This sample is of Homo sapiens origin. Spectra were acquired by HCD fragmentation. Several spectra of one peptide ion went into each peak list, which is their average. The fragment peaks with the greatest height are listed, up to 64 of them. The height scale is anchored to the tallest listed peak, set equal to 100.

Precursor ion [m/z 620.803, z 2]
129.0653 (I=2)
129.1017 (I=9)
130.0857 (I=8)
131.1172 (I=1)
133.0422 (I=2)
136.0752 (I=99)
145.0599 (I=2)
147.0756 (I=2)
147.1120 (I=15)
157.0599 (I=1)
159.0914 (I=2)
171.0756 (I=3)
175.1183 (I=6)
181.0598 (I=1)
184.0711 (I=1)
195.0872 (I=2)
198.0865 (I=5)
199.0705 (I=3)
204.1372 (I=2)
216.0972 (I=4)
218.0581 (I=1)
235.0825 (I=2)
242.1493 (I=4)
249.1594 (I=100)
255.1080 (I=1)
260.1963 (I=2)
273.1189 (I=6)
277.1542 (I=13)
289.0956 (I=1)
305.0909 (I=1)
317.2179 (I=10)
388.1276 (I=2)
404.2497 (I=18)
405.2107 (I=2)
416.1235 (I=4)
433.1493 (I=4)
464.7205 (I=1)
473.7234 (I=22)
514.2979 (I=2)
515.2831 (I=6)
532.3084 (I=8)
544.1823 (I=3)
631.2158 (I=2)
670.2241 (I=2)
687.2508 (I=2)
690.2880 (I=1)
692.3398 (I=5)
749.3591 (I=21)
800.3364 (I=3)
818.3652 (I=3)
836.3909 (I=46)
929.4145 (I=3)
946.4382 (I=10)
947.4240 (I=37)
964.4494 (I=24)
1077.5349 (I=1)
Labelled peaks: 249.1594 is a2, 136.0752 is Imm-Y, 836.3909 is y8, 947.4240 is y9-NH3, 964.4494 is y9, 473.7234 is y9-H2O(2+), 749.3591 is y7, 404.2497 is y4, 147.1120 is y1, 277.1542 is b2, 317.2179 is y3, 946.4382 is y9-H2O, 129.1017 is y1-H2O, 532.3084 is y5, 130.0857 is y1-NH3, 273.1189 is int. QSG, 515.2831 is y5-NH3, 692.3398 is y6, 198.0865 is int. QS-H2O, 433.1493 is int. QSGC[Carbamidomethyl], 216.0972 is int. QS, 242.1493 is int. IQ, 133.0422 is Imm-C(cam), 145.0599 is int. SG, 405.2107 is b3, 514.2979 is y5-H2O, 260.1963 is y2, 289.0956 is int. C[Carbamidomethyl]Q, 1077.5349 is y10, 255.1080 is int. QSG-H2O, 218.0581 is int. GC[Carbamidomethyl], 305.0909 is int. SGC[Carbamidomethyl]
Sequence: YIQSGC[Carbamidomethyl]QSGIK (99%)
PTMs: carbamidomethylation on C6
Chemical formula: C52H85N15O18S
Theoretical neutral mass: 1239.5918 Da
Share of listed intensity explained: 90%
From protein: Filaggrin-2 (FLG2, Q5D862)
Protein positions: 312-322
Taxon: Homo sapiens